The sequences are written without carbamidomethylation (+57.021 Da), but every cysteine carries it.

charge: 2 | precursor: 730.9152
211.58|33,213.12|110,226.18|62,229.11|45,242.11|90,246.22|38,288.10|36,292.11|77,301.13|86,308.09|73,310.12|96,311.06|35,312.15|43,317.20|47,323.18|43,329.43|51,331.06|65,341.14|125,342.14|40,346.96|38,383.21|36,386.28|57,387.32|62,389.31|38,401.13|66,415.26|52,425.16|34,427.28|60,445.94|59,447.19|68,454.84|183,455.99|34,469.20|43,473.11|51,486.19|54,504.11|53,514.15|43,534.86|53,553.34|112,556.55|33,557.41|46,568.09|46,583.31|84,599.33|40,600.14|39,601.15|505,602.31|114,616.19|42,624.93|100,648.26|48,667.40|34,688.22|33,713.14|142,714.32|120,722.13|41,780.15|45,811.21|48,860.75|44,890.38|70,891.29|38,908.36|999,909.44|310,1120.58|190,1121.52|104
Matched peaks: y2 at 310.12, y3 at 447.19, y5 at 601.15, y6 at 714.32, y8 at 908.36, y8^2 at 454.84, y10 at 1120.58, y11^2 at 624.93, b2 at 213.12, b3 at 341.14, b5 at 553.34, y2-H2O at 292.11, y4-H2O at 486.19, y5-H2O at 583.31, b3-H2O at 323.18, y5 isotope at 602.31, y8 isotope at 909.44, y10 isotope at 1121.52
Candidate sequences: {"VIKPDPPIPGHYK": "99%"}
Mods: none
Formula: C70H109N17O17
Calculated monoisotopic mass: 1459.8187 Da
Matched intensity: 60%
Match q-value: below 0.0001
Taxon: Bacillus subtilis

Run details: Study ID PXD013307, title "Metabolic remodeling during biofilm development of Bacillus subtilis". The sample was sourced from Bacillus subtilis subsp. subtilis NCIB 3610 = ATCC 6051 = DSM 10. The sample: strain: NCIB 3610; material: pellicle biofilm cells; time: 28 h. Digestion of the proteins employed trypsin. Fragmented by HCD. Expect fragment mass errors of up to 0.5 m/z.